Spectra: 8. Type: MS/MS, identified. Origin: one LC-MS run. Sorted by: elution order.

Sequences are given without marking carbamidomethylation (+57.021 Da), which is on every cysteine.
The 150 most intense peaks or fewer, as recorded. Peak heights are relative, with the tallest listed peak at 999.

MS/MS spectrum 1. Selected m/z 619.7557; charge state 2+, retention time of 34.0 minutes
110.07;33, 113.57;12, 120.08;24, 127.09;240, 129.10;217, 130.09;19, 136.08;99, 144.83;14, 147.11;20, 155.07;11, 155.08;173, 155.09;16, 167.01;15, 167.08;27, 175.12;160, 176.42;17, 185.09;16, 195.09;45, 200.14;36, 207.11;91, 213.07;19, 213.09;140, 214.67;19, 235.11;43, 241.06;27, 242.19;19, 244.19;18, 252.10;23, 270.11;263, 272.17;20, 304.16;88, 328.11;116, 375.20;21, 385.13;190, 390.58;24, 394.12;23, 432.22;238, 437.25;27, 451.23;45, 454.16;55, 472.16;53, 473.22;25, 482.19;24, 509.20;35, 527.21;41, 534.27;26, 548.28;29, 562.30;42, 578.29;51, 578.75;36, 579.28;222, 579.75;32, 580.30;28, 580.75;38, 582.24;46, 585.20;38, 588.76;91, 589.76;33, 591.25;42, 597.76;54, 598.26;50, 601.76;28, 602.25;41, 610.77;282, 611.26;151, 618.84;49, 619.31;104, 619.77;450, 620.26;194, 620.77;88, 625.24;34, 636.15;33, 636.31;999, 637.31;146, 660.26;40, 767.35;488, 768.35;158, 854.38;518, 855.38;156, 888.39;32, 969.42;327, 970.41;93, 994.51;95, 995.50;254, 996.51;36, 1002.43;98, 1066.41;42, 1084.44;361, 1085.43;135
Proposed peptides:
1. GPDN[Deamidated]SMGFGAER (almost certain)
Modified residues: deamidation on N4 | From protein: Cold shock domain-containing protein E1 (CSDE1, O75534) | Organism: Homo sapiens | Order not fixed by the main ion series: none
Peak annotations:
  636.31 y6
  854.38 y8
  767.35 y7
  1084.44 y10
  969.42 y9
  270.11 b3
  127.09 a2
  432.22 y4
  579.28 y5
  385.13 b4
  155.08 b2
  175.12 y1
  768.35 y7 iso1
  855.38 y8 iso1
  637.31 y6 iso1
  213.09 int PD
  1085.43 y10 iso1
  328.11 int PDN[Deamidated]
  970.41 y9 iso1
  304.16 y2
  454.16 b5-18
  472.16 b5
  582.24 y11-18(2+)
  1066.41 y10-18
  591.25 y11(2+)
  585.20 b6-18
  120.08 imm. F
  252.10 b3-18
  375.20 y3
  185.09 int PD-28

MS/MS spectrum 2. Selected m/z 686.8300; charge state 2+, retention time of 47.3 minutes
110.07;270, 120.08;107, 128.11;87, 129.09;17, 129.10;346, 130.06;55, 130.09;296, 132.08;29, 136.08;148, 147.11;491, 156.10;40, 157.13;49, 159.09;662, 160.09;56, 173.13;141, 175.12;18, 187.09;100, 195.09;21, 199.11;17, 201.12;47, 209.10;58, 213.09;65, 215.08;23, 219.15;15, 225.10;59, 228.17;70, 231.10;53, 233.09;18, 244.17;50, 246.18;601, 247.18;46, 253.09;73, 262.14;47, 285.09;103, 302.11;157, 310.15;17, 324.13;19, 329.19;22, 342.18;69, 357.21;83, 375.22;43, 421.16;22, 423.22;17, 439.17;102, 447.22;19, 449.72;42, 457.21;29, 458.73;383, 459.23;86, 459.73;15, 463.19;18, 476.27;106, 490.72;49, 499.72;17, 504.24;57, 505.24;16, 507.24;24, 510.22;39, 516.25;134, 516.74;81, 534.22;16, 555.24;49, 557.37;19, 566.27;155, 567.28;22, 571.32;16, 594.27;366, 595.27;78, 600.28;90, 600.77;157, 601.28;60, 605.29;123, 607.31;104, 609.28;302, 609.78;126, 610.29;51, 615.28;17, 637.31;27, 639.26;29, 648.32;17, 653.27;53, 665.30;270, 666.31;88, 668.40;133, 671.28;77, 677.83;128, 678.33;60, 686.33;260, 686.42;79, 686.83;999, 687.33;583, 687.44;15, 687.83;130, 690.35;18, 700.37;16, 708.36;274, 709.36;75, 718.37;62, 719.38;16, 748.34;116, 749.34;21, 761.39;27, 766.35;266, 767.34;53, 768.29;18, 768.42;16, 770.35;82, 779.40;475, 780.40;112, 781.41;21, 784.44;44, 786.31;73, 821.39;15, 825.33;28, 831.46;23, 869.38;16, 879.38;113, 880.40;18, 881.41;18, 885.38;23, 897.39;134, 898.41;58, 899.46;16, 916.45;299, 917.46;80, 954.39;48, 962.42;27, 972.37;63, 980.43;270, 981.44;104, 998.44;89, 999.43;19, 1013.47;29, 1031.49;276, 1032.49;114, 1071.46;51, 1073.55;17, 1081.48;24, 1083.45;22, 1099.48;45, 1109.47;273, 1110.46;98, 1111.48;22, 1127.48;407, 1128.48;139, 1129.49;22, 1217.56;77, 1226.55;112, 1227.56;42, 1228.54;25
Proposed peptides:
1. [Acetyl]-LWDHATMTEVK (almost certain)
Modified residues: acetylation on the N-terminus | From protein: Serine-threonine kinase receptor-associated protein (STRAP, Q9Y3F4) | Organism: Homo sapiens | Order not fixed by the main ion series: none
Peak annotations:
  686.83 precursor(2+)
  159.09 imm. W
  246.18 y2
  687.33 precursor(2+) iso1
  147.11 y1
  779.40 y7
  1127.48 b9
  458.73 y8(2+)
  594.27 b4
  129.10 y1-18
  609.28 y10(2+)
  916.45 y8
  130.09 y1-17
  1031.49 y9
  708.36 y6
  1109.47 b9-18
  665.30 b5
  110.07 imm. H
  980.43 b8-18
  766.35 b6
  302.11 int WD
  600.77 y10-17(2+)
  566.27 a4
  1128.48 b9 iso1
  897.39 b7
  516.25 y9(2+)
  687.83 precursor(2+) iso2
  677.83 precursor-18(2+)
  609.78 y10(2+) iso1
  748.34 b6-18
  1032.49 y9 iso1
  879.38 b7-18
  1226.55 b10
  780.40 y7 iso1
  476.27 y4
  981.44 b8-18 iso1
  607.31 y5
  439.17 int WDH
  600.28 y10-18(2+)
  998.44 b8
  666.31 b5 iso1
  128.11 a1
  459.23 y8(2+) iso1
  357.21 y3-18
  917.46 y8 iso1
  595.27 b4 iso1
  1217.56 y10
  709.36 y6 iso1
  253.09 int DH
  228.17 y2-18
  342.18 b2
  213.09 int TE-18
  678.33 precursor-18(2+) iso1
  601.28 y10-17(2+) iso1
  225.10 int DH-28
  209.10 int HA
  160.09 imm. W iso1
  231.10 int TE
  767.34 b6 iso1
  610.29 y10(2+) iso2
  490.72 b8-18(2+)
  555.24 b9-18(2+)
  247.18 y2 iso1
  375.22 y3
  1227.56 b10 iso1
  449.72 y8-18(2+)
  156.10 b1
  1013.47 y9-18
  457.21 b3
  761.39 y7-18
  637.31 a5
  507.24 y9-18(2+)
  215.08 int TM-18
  567.28 a4 iso1
  781.41 y7 iso2
  749.34 b6-18 iso1
  324.13 int DHA
  233.09 int TM
  690.35 y6-18
  463.19 int TMTE
  499.72 b8(2+)
  459.73 y8(2+) iso2

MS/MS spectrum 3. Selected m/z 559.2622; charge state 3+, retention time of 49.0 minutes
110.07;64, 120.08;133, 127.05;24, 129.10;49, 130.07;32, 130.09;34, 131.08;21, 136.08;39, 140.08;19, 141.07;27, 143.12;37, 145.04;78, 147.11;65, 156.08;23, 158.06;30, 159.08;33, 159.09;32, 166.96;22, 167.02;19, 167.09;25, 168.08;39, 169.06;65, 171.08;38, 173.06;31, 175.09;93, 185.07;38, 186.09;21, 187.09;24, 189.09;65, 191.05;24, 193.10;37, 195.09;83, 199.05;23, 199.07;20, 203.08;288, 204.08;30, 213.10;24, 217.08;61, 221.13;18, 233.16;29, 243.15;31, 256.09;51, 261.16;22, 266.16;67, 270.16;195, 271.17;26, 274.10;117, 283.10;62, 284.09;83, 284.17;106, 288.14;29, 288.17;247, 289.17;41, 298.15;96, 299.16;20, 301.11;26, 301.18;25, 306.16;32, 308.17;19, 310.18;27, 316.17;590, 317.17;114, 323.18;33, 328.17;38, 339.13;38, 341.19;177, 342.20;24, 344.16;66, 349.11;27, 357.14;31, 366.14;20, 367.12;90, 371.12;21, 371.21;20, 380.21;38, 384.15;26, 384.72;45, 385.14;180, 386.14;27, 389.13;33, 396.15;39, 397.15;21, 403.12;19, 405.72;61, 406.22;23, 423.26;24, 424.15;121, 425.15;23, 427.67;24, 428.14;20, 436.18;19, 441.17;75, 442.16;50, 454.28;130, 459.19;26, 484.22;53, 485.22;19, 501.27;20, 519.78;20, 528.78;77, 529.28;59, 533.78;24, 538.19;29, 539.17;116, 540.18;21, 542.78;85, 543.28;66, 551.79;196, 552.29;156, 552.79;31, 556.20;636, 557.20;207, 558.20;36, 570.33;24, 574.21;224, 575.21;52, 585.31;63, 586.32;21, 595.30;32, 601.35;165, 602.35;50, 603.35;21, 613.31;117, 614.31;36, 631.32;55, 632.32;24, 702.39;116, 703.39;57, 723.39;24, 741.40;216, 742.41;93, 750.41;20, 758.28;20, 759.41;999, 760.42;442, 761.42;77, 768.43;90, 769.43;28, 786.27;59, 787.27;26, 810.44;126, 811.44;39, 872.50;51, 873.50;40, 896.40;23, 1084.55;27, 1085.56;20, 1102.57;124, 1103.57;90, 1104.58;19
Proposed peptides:
1. [Carbamyl]-Q[Deamidated]GDTGDWIGTFLGHK (almost certain)
Modified residues: carbamylation on the N-terminus and deamidation on Q1 | From protein: Serine-threonine kinase receptor-associated protein (STRAP, Q9Y3F4) | Organism: Homo sapiens | Order not fixed by the main ion series: G2-W7
Peak annotations:
  759.41 y7
  760.42 y7 iso1
  741.40 y7-18
  341.19 y3
  601.35 y5
  120.08 imm. F
  454.28 y4
  274.10 int GDT
  702.39 y6
  284.17 y2
  742.41 y7-18 iso1
  761.42 y7 iso2
  266.16 y2-18
  147.11 y1
  110.07 imm. H
  786.27 b7-18
  703.39 y6 iso1
  872.50 y8
  256.09 int GDT-18
  602.35 y5 iso1
  129.10 y1-18
  873.50 y8 iso1
  380.21 y7(2+)
  130.09 y1-17
  323.18 y3-18
  389.13 int DTGD
  159.09 imm. W
  173.06 b1
  787.27 b7-18 iso1
  301.18 y5(2+)
  342.20 y3 iso1
  603.35 y5 iso2
  428.14 b4-18
  371.21 y7-18(2+)
  308.17 int LGH

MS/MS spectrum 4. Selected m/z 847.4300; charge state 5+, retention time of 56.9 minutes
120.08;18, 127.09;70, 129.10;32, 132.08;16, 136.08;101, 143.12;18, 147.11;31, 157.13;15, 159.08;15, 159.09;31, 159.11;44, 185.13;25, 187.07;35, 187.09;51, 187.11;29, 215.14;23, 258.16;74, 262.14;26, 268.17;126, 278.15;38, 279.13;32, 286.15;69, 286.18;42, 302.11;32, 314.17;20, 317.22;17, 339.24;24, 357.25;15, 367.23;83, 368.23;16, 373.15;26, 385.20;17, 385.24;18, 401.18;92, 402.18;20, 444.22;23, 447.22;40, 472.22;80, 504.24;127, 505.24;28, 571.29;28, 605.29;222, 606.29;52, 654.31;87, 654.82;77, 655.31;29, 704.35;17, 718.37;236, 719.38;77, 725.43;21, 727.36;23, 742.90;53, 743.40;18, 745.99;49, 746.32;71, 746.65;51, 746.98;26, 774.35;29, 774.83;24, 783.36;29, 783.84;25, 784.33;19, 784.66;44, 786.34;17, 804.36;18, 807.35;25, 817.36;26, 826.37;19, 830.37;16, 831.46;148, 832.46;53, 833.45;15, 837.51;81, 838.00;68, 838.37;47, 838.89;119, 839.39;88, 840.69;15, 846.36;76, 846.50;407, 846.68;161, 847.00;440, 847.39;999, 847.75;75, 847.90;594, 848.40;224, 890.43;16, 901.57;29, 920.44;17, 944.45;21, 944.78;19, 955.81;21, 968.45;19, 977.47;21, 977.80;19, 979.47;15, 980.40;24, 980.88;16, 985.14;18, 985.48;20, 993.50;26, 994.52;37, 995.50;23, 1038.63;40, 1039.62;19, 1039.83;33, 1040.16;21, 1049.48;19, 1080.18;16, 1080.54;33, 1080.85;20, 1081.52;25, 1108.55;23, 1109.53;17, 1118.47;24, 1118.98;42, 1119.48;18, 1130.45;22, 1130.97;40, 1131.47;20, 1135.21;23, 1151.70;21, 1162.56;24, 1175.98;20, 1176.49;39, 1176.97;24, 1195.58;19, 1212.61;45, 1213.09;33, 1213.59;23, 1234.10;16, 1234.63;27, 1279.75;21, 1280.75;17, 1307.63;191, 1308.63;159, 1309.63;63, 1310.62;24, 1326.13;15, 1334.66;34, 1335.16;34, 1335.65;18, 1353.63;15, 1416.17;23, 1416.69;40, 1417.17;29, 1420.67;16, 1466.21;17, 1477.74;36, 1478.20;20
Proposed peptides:
1. VWDAVSGDELMTLAHKHIVKTVDFTQDSNYLLTGGQDK isolated at M+1 (highly likely)
Modified residues: none | From protein: Serine-threonine kinase receptor-associated protein (STRAP, Q9Y3F4) | Organism: Homo sapiens | Order not fixed by the main ion series: V1-W2, S6-D8, E9-Q26, D27-S28, G35-Q36
Peak annotations:
  718.37 y7
  605.29 y6
  831.46 y8
  504.24 y5
  268.17 int TLA-18
  136.08 imm. Y
  401.18 b3
  472.22 b4
  719.38 y7 iso1
  258.16 a2
  286.15 b2
  832.46 y8 iso1
  606.29 y6 iso1
  286.18 int TLA
  447.22 y4
  994.52 y9
  129.10 y1-18
  147.11 y1
  159.09 imm. W
  571.29 b5
  505.24 y5 iso1
  993.50 b18-18(2+)
  262.14 y2
  1310.62 y12
  444.22 a4
  1108.55 y10
  402.18 b3 iso1
  120.08 imm. F
  385.24 int LLTG
  830.37 b8
  1420.67 y13-18

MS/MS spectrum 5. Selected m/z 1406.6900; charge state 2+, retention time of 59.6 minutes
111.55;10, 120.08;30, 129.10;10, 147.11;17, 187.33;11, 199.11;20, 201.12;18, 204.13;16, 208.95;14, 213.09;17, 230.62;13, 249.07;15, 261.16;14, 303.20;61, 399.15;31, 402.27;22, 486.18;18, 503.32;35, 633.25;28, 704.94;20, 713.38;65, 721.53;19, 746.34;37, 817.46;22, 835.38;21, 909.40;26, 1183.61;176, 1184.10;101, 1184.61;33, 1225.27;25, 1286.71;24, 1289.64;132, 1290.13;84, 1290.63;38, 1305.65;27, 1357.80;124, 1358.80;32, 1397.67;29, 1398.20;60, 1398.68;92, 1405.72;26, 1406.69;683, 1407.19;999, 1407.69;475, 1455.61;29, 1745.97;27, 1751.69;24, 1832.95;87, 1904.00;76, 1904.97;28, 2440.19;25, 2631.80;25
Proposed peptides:
1. FSPDGELYASGSEDGTLRLWQTVVGK (almost certain)
Modified residues: none | From protein: Serine-threonine kinase receptor-associated protein (STRAP, Q9Y3F4) | Organism: Homo sapiens | Order not fixed by the main ion series: F1-S2, P3-D4, G5-E6, S10-D14, G15-L19, W20-Q21
Peak annotations:
  1407.19 precursor(2+) iso1
  1406.69 precursor(2+)
  1407.69 precursor(2+) iso2
  1183.61 y22(2+)
  1289.64 y24(2+)
  1357.80 y12
  1184.10 y22(2+) iso1
  1832.95 y17
  1290.13 y24(2+) iso1
  1904.00 y18
  303.20 y3
  1398.20 precursor-17(2+)
  1290.63 y24(2+) iso2
  746.34 b7
  503.32 y5
  1184.61 y22(2+) iso2
  1358.80 y12 iso1
  399.15 int PDGE
  120.08 imm. F
  1397.67 precursor-18(2+)
  1455.61 b14
  633.25 b6
  909.40 b8
  817.46 y7
  402.27 y4
  201.12 int TV
  147.11 y1
  213.09 int PD
  204.13 y2
  129.10 y1-18

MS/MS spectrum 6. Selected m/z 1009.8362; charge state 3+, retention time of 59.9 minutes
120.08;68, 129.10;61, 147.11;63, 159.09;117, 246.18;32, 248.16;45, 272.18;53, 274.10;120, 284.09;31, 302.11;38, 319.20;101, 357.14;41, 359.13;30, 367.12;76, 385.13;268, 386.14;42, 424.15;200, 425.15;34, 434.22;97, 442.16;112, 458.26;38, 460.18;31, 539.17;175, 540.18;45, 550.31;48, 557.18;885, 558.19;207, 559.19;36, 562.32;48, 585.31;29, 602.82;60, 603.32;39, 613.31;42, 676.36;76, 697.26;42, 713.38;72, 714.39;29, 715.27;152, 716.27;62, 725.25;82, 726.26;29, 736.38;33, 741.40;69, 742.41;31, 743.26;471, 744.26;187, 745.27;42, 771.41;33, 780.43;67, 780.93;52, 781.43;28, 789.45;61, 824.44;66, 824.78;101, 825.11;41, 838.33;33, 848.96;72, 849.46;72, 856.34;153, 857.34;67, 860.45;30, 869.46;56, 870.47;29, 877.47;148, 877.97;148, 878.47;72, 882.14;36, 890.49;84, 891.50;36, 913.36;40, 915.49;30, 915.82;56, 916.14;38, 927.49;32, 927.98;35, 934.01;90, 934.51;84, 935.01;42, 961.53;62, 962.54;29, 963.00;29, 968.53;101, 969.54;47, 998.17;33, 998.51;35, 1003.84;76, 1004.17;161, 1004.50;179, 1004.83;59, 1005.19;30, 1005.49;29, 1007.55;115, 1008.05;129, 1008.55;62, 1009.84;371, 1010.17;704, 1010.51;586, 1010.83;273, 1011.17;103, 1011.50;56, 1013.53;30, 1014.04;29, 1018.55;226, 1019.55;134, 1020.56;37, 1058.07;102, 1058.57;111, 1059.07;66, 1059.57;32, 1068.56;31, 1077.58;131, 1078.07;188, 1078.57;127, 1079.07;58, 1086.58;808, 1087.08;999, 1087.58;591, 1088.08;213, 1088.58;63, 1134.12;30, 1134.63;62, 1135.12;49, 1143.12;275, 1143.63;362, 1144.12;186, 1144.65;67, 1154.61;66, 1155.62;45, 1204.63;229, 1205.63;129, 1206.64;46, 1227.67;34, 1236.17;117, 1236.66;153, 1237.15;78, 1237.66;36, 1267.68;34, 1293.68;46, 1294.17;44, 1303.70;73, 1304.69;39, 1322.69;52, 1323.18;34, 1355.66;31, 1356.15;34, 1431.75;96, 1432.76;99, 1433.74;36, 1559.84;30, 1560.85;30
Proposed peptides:
1. [Gln->pyro-Glu]-QGDTGDWIGTFLGHKGAVWGATLNKDATK (almost certain)
Modified residues: cyclisation to pyroglutamate on the N-terminus | From protein: Serine-threonine kinase receptor-associated protein (STRAP, Q9Y3F4) | Organism: Homo sapiens | Order not fixed by the main ion series: Q1-D3, G16-A17
Peak annotations:
  1087.08 y21(2+) iso1
  557.18 b6
  1086.58 y21(2+)
  1010.17 precursor(3+) iso1
  1087.58 y21(2+) iso2
  1010.51 precursor(3+) iso2
  743.26 b7
  1009.84 precursor(3+)
  1143.63 y22(2+) iso1
  1143.12 y22(2+)
  385.13 b4
  1204.63 y11
  1018.55 y10
  1088.08 y21(2+) iso3
  558.19 b6 iso1
  424.15 b5-18
  1078.07 y21-17(2+)
  744.26 b7 iso1
  1144.12 y22(2+) iso2
  1004.50 precursor-18(3+) iso2
  539.17 b6-18
  1004.17 precursor-18(3+) iso1
  856.34 b8
  1236.66 y23(2+) iso1
  715.27 a7
  877.47 y17(2+)
  877.97 y17(2+) iso1
  1019.55 y10 iso1
  1077.58 y21-18(2+)
  1205.63 y11 iso1
  1008.05 y19(2+) iso1
  1078.57 y21-17(2+) iso1
  274.10 int GDT
  1236.17 y23(2+)
  159.09 imm. W
  1007.55 y19(2+)
  442.16 b5
  1058.57 y20(2+) iso1
  1058.07 y20(2+)
  319.20 y3
  1432.76 y14 iso1
  434.22 y4
  1431.75 y14
  934.01 y18(2+)
  934.51 y18(2+) iso1
  890.49 y8
  725.25 b7-18
  1237.15 y23(2+) iso2
  676.36 y6
  367.12 b4-18
  1003.84 precursor-18(3+)
  1303.70 y12
  849.46 y16(2+) iso1
  878.47 y17(2+) iso2
  848.96 y16(2+)
  120.08 imm. F
  857.34 b8 iso1
  780.43 y15(2+)
  1059.07 y20(2+) iso2
  147.11 y1
  961.53 y9
  716.27 a7 iso1
  1134.63 y22-18(2+) iso1
  1008.55 y19(2+) iso2
  789.45 y7
  129.10 y1-18
  602.82 y11(2+)
  1004.83 precursor-18(3+) iso3
  1079.07 y21-17(2+) iso2
  780.93 y15(2+) iso1
  562.32 y5
  1293.68 y24(2+)
  1206.64 y11 iso2
  248.16 y2
  540.18 b6-18 iso1
  1294.17 y24(2+) iso1
  386.14 b4 iso1
  935.01 y18(2+) iso2
  745.27 b7 iso2
  357.14 a4
  603.32 y11(2+) iso1
  1304.69 y12 iso1
  302.11 int DW
  1020.56 y10 iso2
  891.50 y8 iso1
  1237.66 y23(2+) iso3
  559.19 b6 iso2
  425.15 b5-18 iso1
  838.33 b8-18
  1059.57 y20(2+) iso3
  460.18 int TGDW
  284.09 b3
  1559.84 y15
  1134.12 y22-18(2+)
  359.13 int GDW
  1560.85 y15 iso1
  726.26 b7-18 iso1
  962.54 y9 iso1
  781.43 y15(2+) iso2

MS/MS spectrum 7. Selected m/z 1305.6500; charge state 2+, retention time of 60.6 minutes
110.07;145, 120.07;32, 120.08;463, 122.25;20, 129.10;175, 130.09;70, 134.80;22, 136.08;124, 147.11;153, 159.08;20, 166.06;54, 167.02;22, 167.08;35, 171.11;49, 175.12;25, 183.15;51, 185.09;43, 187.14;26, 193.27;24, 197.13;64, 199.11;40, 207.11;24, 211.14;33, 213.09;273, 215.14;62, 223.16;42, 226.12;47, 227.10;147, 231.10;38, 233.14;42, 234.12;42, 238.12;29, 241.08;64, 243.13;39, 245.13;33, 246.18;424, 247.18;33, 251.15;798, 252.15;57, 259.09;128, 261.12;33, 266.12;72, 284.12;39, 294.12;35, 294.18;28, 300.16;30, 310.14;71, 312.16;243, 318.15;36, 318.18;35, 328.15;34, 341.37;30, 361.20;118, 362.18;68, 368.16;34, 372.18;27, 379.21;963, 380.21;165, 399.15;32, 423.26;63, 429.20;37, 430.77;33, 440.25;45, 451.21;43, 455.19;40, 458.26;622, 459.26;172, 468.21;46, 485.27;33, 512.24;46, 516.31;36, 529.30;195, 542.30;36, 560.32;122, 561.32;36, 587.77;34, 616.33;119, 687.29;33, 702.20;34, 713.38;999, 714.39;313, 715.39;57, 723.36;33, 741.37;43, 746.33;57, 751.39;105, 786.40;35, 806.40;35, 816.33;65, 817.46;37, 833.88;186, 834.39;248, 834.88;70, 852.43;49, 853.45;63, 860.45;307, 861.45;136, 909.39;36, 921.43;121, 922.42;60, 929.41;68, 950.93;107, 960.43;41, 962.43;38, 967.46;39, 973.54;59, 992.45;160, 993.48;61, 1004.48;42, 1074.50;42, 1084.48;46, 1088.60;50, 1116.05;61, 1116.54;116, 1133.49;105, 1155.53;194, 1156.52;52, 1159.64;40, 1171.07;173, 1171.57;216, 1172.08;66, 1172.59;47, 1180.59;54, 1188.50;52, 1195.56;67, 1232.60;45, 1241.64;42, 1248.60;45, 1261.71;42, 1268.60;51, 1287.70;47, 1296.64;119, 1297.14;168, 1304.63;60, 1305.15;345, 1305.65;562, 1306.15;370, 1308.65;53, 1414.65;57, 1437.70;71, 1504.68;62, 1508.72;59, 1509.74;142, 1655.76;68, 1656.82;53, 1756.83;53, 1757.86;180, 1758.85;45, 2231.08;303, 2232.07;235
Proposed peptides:
1. IHQPYTLTFAELVEDYEHYIK isolated at M+1 (highly likely)
Modified residues: none | From protein: Probable ATP-dependent RNA helicase DDX20 (DDX20, Q9UHI6) | Organism: Homo sapiens | Order not fixed by the main ion series: P4-L7, T8-F9, V13-E14, Y16-E17, Y19-I20
Peak annotations:
  379.21 b3
  251.15 b2
  1305.65 precursor(2+) iso1
  120.08 imm. F
  1306.15 precursor(2+) iso2
  1305.15 precursor(2+)
  2231.08 y18
  2232.07 y18 iso1
  1171.57 y19-18(2+) iso1
  1757.86 b15
  129.10 y1-18
  1171.07 y19-18(2+)
  1297.14 precursor-17(2+) iso1
  380.21 b3 iso1
  147.11 y1
  110.07 imm. H
  1509.74 y12 iso1
  136.08 imm. Y
  560.32 y4
  1296.64 precursor-17(2+)
  361.20 b3-18
  1116.54 y18(2+) iso1
  1437.70 y11
  130.09 y1-17
  362.18 b3-17
  1195.56 y9
  1172.08 y19-18(2+) iso2
  423.26 y3
  853.45 b7
  1116.05 y18(2+)
  1508.72 y12
  252.15 b2 iso1
  1756.83 y14
  1308.65 y10
  852.43 y6
  1172.59 y19-18(2+) iso3
  1758.85 b15 iso1
  1248.60 y20(2+)
  233.14 b2-18
  223.16 a2
  967.46 y7
  723.36 b6-17

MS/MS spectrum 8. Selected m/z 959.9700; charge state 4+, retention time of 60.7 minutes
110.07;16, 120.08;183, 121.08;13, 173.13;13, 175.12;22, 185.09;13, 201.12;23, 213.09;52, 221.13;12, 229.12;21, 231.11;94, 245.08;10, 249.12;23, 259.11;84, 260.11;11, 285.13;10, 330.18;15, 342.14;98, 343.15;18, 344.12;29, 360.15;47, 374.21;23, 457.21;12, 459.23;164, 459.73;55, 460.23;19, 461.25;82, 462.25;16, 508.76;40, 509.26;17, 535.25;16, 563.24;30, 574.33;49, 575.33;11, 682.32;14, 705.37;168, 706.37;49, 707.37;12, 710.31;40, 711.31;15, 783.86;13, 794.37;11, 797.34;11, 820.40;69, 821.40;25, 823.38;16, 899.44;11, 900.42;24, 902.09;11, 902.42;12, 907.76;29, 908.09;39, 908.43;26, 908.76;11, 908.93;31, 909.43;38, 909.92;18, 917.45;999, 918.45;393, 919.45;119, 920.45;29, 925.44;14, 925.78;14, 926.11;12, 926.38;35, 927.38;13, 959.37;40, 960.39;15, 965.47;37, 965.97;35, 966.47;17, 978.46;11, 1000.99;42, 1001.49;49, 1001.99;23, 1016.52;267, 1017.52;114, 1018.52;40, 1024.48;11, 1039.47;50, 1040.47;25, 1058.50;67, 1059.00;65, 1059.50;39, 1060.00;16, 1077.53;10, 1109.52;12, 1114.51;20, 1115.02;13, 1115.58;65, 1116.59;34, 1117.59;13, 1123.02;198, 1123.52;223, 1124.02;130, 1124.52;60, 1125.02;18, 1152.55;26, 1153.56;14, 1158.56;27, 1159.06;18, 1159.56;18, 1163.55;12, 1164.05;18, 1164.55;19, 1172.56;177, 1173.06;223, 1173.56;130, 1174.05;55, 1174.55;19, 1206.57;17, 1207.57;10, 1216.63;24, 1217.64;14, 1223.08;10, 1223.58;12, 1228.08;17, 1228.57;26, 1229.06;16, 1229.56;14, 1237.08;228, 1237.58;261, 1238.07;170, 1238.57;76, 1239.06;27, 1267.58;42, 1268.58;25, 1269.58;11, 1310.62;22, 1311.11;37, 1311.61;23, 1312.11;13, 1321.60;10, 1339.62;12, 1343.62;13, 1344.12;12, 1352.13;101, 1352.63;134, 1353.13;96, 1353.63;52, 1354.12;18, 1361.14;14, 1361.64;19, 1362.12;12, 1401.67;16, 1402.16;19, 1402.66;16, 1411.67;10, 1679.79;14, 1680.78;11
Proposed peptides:
1. MFFHFSEILDGNQLHIADEVEFTVVPDMLSAQR isolated at M+1 (highly likely)
Modified residues: none | From protein: Cold shock domain-containing protein E1 (CSDE1, O75534) | Organism: Homo sapiens | Order not fixed by the main ion series: M1-H4, G11-Q13, H15-I16, A31-Q32
Peak annotations:
  917.45 y8
  918.45 y8 iso1
  1016.52 y9
  1237.58 b21(2+) iso1
  1237.08 b21(2+)
  1123.52 b19(2+) iso1
  1173.06 b20(2+) iso1
  1123.02 b19(2+)
  120.08 imm. F
  1172.56 b20(2+)
  1238.07 b21(2+) iso2
  705.37 y6
  459.23 y8(2+)
  1352.63 b23-18(2+) iso1
  1124.02 b19(2+) iso2
  1173.56 b20(2+) iso2
  919.45 y8 iso2
  1017.52 y9 iso1
  1352.13 b23-18(2+)
  1353.13 b23-18(2+) iso2
  231.11 int FT-18
  461.25 y4
  1238.57 b21(2+) iso3
  820.40 y7
  1058.50 b18(2+)
  1115.58 y10
  1059.00 b18(2+) iso1
  1124.52 b19(2+) iso3
  459.73 y8(2+) iso1
  1174.05 b20(2+) iso3
  213.09 int PD
  1353.63 b23-18(2+) iso3
  1039.47 b8
  574.33 y5
  1001.49 b17(2+) iso1
  706.37 y6 iso1
  1000.99 b17(2+)
  1267.58 b10
  710.31 b5
  508.76 y9(2+)
  1018.52 y9 iso2
  908.09 b23(3+) iso1
  1059.50 b18(2+) iso2
  965.47 b16(2+)
  1311.11 b22(2+) iso1
  926.38 b7
  965.97 b16(2+) iso1
  1116.59 y10 iso1
  563.24 b4
  344.12 int PDM
  920.45 y8 iso3
  907.76 b23(3+)
  908.43 b23(3+) iso2
  1152.55 b9
  1228.57 b21-17(2+)
  1268.58 b10 iso1
  821.40 y7 iso1
  1040.47 b8 iso1
  1216.63 y11
  900.42 y8-17
  374.21 y3
  1311.61 b22(2+) iso2
  201.12 int TV
  1001.99 b17(2+) iso2
  249.12 int FT
  1310.62 b22(2+)
  175.12 y1
  229.12 int LD
  1114.51 b19-17(2+)
  1402.16 b24-18(2+) iso1
  460.23 y8(2+) iso2
  1164.55 b20-18(2+) iso2
  1361.64 b23(2+) iso1
  1164.05 b20-18(2+) iso1
  966.47 b16(2+) iso2
  1228.08 b21-18(2+)
  509.26 y9(2+) iso1
  535.25 a4
  1229.06 b21-17(2+) iso1
  1060.00 b18(2+) iso3
  462.25 y4 iso1
  110.07 imm. H
  1401.67 b24-18(2+)
  1402.66 b24-18(2+) iso2
  711.31 b5 iso1
  1217.64 y11 iso1
  682.32 a5
  1361.14 b23(2+)
  1153.56 b9 iso1
  1229.56 b21-17(2+) iso2
  1679.79 b14
  783.86 b13(2+)
  1115.02 b19-17(2+) iso1
  173.13 int TV-28
  1312.11 b22(2+) iso3
  121.08 imm. F iso1
  927.38 b7 iso1
  185.09 int PD-28
  1117.59 y10 iso2
  707.37 y6 iso2
  1163.55 b20-18(2+)
  221.13 int FT-28
  457.21 int PDML
  899.44 y8-18
  1680.78 b14 iso1
  575.33 y5 iso1
  797.34 b6
  908.76 b23(3+) iso3
  1269.58 b10 iso2
  245.08 int DE
  285.13 int FH

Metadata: The sample under study is from Homo sapiens. Peptides were produced with trypsin as the protease. How were the ions fragmented? By HCD.